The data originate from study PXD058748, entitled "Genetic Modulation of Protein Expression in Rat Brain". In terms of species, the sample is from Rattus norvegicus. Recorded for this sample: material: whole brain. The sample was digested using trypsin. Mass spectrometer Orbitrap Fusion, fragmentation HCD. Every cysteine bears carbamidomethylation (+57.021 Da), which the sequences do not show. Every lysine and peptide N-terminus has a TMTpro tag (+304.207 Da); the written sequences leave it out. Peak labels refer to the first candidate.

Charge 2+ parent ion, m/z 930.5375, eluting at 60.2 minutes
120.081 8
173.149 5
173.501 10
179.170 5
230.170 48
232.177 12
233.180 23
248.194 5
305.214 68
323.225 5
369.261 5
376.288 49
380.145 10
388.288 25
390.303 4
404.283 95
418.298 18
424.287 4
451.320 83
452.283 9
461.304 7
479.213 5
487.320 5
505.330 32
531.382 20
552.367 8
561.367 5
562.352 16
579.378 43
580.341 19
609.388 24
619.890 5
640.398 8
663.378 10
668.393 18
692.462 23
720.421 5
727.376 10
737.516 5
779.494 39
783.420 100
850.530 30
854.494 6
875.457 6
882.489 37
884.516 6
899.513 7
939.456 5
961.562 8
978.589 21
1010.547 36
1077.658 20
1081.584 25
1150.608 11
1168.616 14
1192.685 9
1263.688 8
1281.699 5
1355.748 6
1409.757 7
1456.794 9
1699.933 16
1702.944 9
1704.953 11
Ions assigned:
451.320	y1
579.378	y2
692.462	y3
779.494	y4
850.530	y5
978.589	y6
1077.658	y7
1192.685	y8
1355.748	y9
1456.794	y10
404.283	b1
505.330	b2
668.393	b3
783.420	b4
882.489	b5
1010.547	b6
1081.584	b7
1168.616	b8
1281.699	b9
1409.757	b10
561.367	y2-H2O
562.352	y2-NH3
961.562	y6-NH3
487.320	b2-H2O
1150.608	b8-H2O
1263.688	b9-H2O
376.288	a1
640.398	a3
854.494	a5
380.145	internal TYD
479.213	internal TYDV
305.214	whole tag
Possible peptides:
1. VTYDVQASLQK: near certain, 99%
Calculated mass: 1859.0650 Da | Precursor mass error: -2.4 ppm | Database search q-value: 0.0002 | Protein: AP-3 complex subunit delta-1 (Ap3d1, F7F0K5) | Protein positions: 984-994 | Taxon: Rattus norvegicus | Measured neutral mass: 1859.060 Da